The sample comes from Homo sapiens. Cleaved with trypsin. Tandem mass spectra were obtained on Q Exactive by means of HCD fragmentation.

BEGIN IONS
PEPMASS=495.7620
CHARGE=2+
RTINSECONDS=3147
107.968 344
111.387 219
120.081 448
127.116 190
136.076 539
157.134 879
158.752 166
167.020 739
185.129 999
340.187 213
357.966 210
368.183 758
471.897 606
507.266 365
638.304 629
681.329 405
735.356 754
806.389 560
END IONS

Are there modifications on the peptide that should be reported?
Yes, list a heavy SILAC label on R8.

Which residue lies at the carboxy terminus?
Arginine, written R.

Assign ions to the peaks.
{"y3 +YYR[Label:13C(6)]": 507.266, "y4 +M": 638.304, "y5 +P": 735.356, "y5 2+": 368.183, "y6 +A": 806.389, "b2 +AL": 185.129, "a2": 157.134, "imm Y": 136.076}

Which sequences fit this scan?
ALAPMYYR[Label:13C(6)] (99%)